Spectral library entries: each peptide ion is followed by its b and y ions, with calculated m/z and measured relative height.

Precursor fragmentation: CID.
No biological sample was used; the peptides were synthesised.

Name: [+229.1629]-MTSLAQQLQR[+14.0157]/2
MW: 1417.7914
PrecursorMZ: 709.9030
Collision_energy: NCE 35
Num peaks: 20
317.19 4 y2
361.21 39 b1
379.22 2 y6(2+)
430.28 7 y3
435.76 1 y7(2+)
462.26 25 b2
479.28 1 y8(2+)
549.29 32 b3
558.34 13 y4
662.37 73 b4
686.39 25 y5
733.41 61 b5
757.43 49 y6
861.47 50 b6
870.52 25 y7
957.55 49 y8
989.53 46 b7
1058.60 100 y9
1102.61 41 b8
1230.67 40 b9

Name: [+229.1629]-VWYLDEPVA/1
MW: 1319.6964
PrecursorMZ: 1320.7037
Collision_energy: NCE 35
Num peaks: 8
515.32 10 b2
678.38 19 b3
791.47 14 b4
906.49 95 b5
992.47 2 y8
1035.53 100 b6
1132.59 8 b7
1231.66 29 b8

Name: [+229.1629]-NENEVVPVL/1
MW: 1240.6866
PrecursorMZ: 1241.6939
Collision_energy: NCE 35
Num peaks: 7
473.26 2 b2
587.30 2 b3
716.34 17 b4
815.41 44 b5
914.48 100 b6
1011.53 2 b7
1110.60 18 b8

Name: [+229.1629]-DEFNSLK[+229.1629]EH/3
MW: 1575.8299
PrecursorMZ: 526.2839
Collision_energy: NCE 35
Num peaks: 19
156.08 8 y1
285.12 4 y2
321.69 6 y3(2+)
345.20 5 b1
378.23 5 y4(2+)
421.75 8 y5(2+)
474.24 10 b2
478.77 3 y6(2+)
552.31 6 y7(2+)
616.83 2 y8(2+)
621.31 8 b3
642.38 16 y3
646.87 42 b7(2+)
711.39 100 b8(2+)
735.35 10 b4
755.46 2 y4
822.38 9 b5
842.49 2 y5
935.47 3 b6

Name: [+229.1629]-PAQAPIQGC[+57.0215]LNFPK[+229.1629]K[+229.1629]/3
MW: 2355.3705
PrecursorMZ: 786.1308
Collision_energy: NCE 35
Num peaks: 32
376.28 25 y1
398.26 12 b2
415.80 28 y3(2+)
489.33 28 y4(2+)
526.32 39 b3
546.35 19 y5(2+)
597.36 68 b4
602.89 16 y6(2+)
682.91 9 y7(2+)
694.41 5 b5
711.42 12 y8(2+)
733.53 14 y2
775.45 14 y9(2+)
807.49 19 b6
830.59 81 y3
831.99 25 y10(2+)
880.52 100 y11(2+)
916.04 44 y12(2+)
935.55 25 b7
977.65 21 y4
980.07 21 y13(2+)
991.06 11 b14(2+)
992.57 11 b8
1015.58 9 y14(2+)
1091.70 46 y5
1152.60 11 b9
1204.78 5 y6
1265.69 5 b10
1379.73 9 b11
1421.83 9 y8
1526.80 9 b12
1760.03 4 y11

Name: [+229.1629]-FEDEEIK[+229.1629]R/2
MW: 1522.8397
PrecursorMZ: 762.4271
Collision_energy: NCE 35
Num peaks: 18
377.24 9 b1
387.76 3 y4(2+)
452.28 23 y5(2+)
506.28 19 b2
509.79 12 y6(2+)
532.38 6 y2
574.31 1 y7(2+)
621.31 100 b3
645.46 27 y3
675.37 29 b7(2+)
750.35 16 b4
774.50 15 y4
879.39 25 b5
903.55 79 y5
992.48 7 b6
1018.57 18 y6
1147.62 11 y7
1349.74 22 b7

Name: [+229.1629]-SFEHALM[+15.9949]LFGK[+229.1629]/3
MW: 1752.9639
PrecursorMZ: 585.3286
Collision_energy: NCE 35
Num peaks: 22
365.69 22 b4(2+)
376.28 16 y1
401.21 44 b5(2+)
420.75 4 y5(2+)
433.30 56 y2
457.75 39 b6(2+)
464.27 2 b2
477.29 4 y6(2+)
512.81 3 y7(2+)
531.27 100 b7(2+)
580.37 37 y3
581.34 4 y8(2+)
593.31 6 b3
661.34 28 b9(2+)
689.85 6 b10(2+)
693.45 32 y4
719.39 1 y10(2+)
730.37 12 b4
801.41 10 b5
840.49 16 y5
914.49 5 b6
953.57 3 y6